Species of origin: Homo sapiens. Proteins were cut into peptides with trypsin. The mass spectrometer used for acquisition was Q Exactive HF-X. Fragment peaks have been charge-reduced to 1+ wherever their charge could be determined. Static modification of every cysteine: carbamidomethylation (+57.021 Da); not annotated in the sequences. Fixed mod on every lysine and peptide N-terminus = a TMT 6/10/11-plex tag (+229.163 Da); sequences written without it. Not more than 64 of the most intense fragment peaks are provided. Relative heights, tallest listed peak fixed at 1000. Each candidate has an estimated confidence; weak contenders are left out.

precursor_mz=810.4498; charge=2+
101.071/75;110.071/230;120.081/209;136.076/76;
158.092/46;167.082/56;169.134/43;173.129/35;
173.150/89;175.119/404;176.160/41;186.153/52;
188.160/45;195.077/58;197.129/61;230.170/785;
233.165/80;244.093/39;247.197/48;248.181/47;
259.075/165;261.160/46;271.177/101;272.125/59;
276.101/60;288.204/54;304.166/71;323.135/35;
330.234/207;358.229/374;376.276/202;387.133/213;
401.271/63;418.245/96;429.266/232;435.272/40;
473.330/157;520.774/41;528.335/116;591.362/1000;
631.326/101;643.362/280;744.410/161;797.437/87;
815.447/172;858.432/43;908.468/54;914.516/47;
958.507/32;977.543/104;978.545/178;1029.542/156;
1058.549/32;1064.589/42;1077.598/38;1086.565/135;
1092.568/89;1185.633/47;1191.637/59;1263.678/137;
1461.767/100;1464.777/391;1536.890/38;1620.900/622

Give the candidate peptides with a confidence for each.
QAVDTAVDGVFIR
Posterior probability: 99%

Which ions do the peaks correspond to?
101.071 → imm Q
120.081 → imm F
158.092 → y1-NH3
175.119 → y1
230.170 → intact tag
233.165 → internal-FI-CO
261.160 → internal-FI
271.177 → y2-NH3
272.125 → internal-VDG
288.204 → y2
304.166 → internal-GVF
330.234 → a1
358.229 → b1
401.271 → a2
418.245 → y3-NH3
429.266 → b2
435.272 → y3
528.335 → b3
591.362 → y5
643.362 → b4
744.410 → b5
797.437 → b6-H2O
815.447 → b6
914.516 → b7
977.543 → y9
1029.542 → b8
1086.565 → b9
1092.568 → y10
1185.633 → b10
1191.637 → y11

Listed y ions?
y1, y2, y3, y5, y9, y10 and y11.